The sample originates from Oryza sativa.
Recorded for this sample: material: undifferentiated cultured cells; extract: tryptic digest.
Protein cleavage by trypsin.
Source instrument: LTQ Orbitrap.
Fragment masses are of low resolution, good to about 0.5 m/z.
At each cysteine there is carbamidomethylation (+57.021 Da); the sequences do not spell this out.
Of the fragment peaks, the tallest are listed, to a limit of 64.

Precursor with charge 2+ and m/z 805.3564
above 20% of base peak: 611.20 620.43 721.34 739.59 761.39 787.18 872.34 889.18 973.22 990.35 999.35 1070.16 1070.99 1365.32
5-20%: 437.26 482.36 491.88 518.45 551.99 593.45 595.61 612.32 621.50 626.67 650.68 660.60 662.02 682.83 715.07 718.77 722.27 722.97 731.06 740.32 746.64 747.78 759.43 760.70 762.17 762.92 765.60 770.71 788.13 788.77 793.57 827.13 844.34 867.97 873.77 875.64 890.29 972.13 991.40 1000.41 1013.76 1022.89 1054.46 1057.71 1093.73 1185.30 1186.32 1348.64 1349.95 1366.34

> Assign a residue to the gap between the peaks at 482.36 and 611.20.
The gap is 128.84, which matches glutamate (E), residue mass 129.04.

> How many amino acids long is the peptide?
Its length is 13 residues.

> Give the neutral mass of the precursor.
A neutral mass of 1608.698 Da follows from (m/z − 1.00728) × 2.

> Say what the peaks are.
{"y5": 620.43, "y6": 721.34, "y8": 999.35, "b4": 482.36, "b5": 611.20, "b7": 889.18, "b8": 990.35, "b11": 1365.32, "b8-NH3": 973.22, "y10 or b10-NH3": 1185.30, "b5 iso1": 612.32, "y5 iso1": 621.50, "y6 iso1": 722.27, "b7 iso1": 890.29, "b8 iso1": 991.40, "y8 iso1": 1000.41, "b11 iso1": 1366.34}

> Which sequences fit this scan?
YNFGEDYTPDYLL (confidence 0.99)

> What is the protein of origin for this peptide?
Os02g0146900 protein (OJ1008_C03.13-1, A0A0N7KEP2), residues 358 to 370 (other genes whose proteins hold it: 1).

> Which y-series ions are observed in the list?
y5, y6 and y8.

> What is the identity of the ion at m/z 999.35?
m/z 999.35 is due to y8, that is, the last 8 residues (DYTPDYLL), charge 1+.

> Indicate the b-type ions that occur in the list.
b4, b5, b7, b8 and b11.